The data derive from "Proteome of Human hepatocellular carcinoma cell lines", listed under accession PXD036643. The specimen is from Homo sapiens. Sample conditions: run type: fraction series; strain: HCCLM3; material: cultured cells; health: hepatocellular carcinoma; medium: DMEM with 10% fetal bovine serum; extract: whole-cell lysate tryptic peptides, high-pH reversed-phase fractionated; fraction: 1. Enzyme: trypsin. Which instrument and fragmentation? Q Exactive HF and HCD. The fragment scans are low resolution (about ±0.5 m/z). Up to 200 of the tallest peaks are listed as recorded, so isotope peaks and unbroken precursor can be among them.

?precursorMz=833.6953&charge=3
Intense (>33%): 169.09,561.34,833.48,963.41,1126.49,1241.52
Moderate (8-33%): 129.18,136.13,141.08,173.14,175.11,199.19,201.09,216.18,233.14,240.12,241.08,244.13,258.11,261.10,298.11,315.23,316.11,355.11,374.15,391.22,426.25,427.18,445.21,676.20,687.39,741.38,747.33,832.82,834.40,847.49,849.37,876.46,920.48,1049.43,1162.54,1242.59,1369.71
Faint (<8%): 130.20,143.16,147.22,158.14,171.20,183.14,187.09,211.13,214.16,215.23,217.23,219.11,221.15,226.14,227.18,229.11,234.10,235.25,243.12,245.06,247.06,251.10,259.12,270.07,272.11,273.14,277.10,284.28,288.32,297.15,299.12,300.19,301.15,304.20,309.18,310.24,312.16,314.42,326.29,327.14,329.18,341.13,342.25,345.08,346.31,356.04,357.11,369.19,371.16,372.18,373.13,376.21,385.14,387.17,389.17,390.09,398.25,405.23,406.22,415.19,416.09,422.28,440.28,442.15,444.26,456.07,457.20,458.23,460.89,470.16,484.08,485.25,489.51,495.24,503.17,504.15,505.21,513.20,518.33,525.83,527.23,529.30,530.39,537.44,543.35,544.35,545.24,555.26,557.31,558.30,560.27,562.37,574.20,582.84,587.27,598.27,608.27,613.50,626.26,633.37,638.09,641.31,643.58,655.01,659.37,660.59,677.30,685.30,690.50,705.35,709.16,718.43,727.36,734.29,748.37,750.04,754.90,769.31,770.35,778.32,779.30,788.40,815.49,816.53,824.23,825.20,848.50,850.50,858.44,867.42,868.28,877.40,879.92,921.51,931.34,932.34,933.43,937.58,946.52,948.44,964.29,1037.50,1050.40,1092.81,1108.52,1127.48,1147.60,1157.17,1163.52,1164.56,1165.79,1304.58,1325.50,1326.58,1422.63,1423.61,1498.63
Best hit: PAEQSLDMEEKDYSEADGLSER (prob. 99%)
Formula: C102H159N27O44S | Calculated mass: 2498.0755 Da | Precursor mass error: -4.6 ppm | Matched intensity: 33% | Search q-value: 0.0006 | Source protein: Band 4.1-like protein 1 (EPB41L1, Q9H4G0) | Position in protein: 56-77 | Species: Homo sapiens | Measured neutral mass: 2498.064 Da | Residues whose order the peaks leave open: P1-A2, M8-E9, A16-D17, G18-L19
Assigned peaks:
136.13	imm Y
141.08	a2
169.09	b2
175.11	y1
298.11	b3
304.20	y2
373.13	y3-H2O
374.15	y3-NH3 or y7++
391.22	y3
426.25	b4
495.24	b5-H2O
513.20	b5
561.34	y5
562.37	y5 M+1
608.27	b6-H2O
626.26	b6
685.30	y12++
687.39	b12++
741.38	b7
747.33	y7
748.37	y7 M+1
750.04	y13++
769.31	b13++
858.44	y8-H2O
876.46	y8
877.40	y8 M+1
879.92	y15++
937.58	y16++
963.41	y9
964.29	y9 M+1
1037.50	y18++
1108.52	y10-H2O
1126.49	y10
1127.48	y10 M+1
1241.52	y11
1242.59	y11 M+1
1369.71	y12
1498.63	y13